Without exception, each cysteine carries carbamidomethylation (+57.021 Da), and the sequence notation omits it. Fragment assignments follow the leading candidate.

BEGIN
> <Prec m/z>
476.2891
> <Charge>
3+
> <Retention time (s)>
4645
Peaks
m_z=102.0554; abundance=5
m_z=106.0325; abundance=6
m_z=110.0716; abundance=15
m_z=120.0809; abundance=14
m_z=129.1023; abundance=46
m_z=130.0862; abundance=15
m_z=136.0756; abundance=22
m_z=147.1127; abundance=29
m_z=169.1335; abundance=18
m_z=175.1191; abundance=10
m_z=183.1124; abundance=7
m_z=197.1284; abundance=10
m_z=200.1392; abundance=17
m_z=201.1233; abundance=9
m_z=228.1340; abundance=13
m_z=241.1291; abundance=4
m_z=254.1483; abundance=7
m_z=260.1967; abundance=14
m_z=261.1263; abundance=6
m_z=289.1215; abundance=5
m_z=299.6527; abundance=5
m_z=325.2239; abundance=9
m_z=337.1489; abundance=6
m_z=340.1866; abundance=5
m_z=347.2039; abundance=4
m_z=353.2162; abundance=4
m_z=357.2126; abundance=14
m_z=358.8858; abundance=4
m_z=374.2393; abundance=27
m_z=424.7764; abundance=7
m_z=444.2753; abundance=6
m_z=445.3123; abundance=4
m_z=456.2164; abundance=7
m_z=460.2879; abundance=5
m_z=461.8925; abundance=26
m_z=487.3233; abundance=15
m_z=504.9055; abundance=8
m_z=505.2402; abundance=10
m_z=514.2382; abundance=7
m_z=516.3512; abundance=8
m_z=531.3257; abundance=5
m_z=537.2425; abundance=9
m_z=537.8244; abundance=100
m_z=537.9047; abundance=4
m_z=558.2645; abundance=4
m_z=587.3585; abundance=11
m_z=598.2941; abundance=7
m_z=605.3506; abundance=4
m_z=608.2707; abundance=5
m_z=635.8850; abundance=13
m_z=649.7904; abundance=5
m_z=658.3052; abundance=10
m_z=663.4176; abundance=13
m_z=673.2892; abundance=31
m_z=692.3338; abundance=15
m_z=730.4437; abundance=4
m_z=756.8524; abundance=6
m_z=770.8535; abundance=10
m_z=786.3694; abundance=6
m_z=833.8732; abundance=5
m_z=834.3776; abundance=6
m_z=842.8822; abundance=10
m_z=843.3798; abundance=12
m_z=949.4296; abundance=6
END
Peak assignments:
175.1191 → y1 +R
424.7764 → y7²⁺
537.8244 → y9²⁺ +PE
358.8858 → y9³⁺
587.3585 → y10²⁺ +V
635.8850 → y11²⁺ +P
254.1483 → b2 +K(+27.99)P
353.2162 → b3 +V
605.3506 → y5-NH3
129.1023 → a1
325.2239 → a3
340.1866 → int(PEI)
102.0554 → Imm-E
Candidates, best first:
- K(+27.99)PVPEILPRPPR (prob. 0.35)
- other (prob. 0.65)
Precursor neutral mass: 1425.845 Da

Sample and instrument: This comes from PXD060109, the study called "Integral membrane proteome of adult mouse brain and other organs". The sample was sourced from Mus musculus. Sample conditions: genotype: wild type; material: skeletal muscle; extract: integral membrane fraction (carbonate-extracted); time: adult. The digest was prepared with trypsin.